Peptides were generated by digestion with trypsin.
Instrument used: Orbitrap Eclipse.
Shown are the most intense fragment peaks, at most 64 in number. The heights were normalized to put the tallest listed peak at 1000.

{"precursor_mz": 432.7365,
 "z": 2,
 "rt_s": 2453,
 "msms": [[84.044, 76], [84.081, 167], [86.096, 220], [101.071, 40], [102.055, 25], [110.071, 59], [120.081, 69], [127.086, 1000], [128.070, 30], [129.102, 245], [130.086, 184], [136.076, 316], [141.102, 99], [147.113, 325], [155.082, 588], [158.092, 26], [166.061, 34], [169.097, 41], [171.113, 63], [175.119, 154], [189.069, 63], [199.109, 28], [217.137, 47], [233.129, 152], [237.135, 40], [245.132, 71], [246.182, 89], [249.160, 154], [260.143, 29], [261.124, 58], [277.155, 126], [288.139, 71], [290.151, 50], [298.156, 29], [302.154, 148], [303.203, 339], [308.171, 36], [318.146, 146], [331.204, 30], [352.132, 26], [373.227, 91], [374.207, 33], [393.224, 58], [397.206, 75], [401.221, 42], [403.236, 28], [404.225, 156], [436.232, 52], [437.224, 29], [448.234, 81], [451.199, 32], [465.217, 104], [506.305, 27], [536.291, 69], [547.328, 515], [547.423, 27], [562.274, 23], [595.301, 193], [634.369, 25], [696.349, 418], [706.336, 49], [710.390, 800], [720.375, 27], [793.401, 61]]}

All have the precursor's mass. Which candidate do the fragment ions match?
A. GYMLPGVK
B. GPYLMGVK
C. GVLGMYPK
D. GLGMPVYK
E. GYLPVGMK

Candidate B. In terms of matched b and y ions, the counts are 7 for A, 9 for B, 3 for C, 4 for D and 2 for E.

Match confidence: high, 99%
Annotated peaks: 147.113 (y1), 246.182 (y2), 303.203 (y3), 547.328 (y5), 710.390 (y6), 404.225 (y7²⁺), 155.082 (b2), 318.146 (b3), 562.274 (b5), 129.102 (y1-H2O), 130.086 (y1-NH3), 127.086 (a2), 290.151 (a3), 189.069 (internal MG), 217.137 (internal LM-CO), 233.129 (internal PY-CO), 245.132 (internal LM), 249.160 (internal YL-CO), 261.124 (internal PY), 277.155 (internal YL), 288.139 (internal MGV), 302.154 (internal LMG), 374.207 (internal PYL), 401.221 (internal LMGV), 465.217 (internal YLMG), 84.081 (immonium K-NH3), 86.096 (immonium L/I), 136.076 (immonium Y)
Probable co-eluting peptide: VHAQVQQLFAR (3+), giving 175.119 (y1), 237.135 (b2), 308.171 (b3), 393.224 (y3), 436.232 (b4), 506.305 (y4), 634.369 (y5)